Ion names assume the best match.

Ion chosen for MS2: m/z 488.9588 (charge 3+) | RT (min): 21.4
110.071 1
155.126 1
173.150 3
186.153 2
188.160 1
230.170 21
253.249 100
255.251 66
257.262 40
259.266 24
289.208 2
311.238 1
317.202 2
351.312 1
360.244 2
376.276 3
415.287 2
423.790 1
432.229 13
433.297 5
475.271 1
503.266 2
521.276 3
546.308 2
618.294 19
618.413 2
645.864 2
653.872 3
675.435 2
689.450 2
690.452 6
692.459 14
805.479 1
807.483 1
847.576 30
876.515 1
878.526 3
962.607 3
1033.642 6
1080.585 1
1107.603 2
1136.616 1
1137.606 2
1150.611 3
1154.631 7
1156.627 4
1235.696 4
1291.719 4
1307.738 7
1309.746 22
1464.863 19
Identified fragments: {"376.276": "y1 +K(+229.16)", "433.297": "y2 +G", "847.576": "y4 +GK(+229.16)", "962.607": "y5 +N(+0.98)", "1033.642": "y6 +A", "317.202": "b1 +(+229.16)-S", "432.229": "b2 +D", "503.266": "b3 +A", "618.294": "b4 +N(+0.98)", "415.287": "y2-H2O", "289.208": "a1", "475.271": "a3", "1464.863": "prec", "230.170": "tag ion"}
ID: (+229.16)-SDAN(+0.98)GK(+229.16)GK(+229.16)
Probability: 99%
Alternatives: n/a
Modifications: a TMT 6/10/11-plex tag on the N-terminus, deamidation on N4, a TMT 6/10/11-plex tag on K6 and a TMT 6/10/11-plex tag on K8
Molecular formula: C54[13C]12H112N13[15N]3O20
Calculated mass: 1463.8552 Da
Mass error: -0.5 ppm
Matched intensity: 27%
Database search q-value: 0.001

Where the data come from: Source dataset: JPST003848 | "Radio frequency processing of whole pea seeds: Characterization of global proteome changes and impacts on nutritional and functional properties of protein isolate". The sample was obtained from Lathyrus oleraceus subsp. oleraceus. Recorded for this sample: material: seed protein isolate. For digestion, trypsin was used. Run on Q Exactive.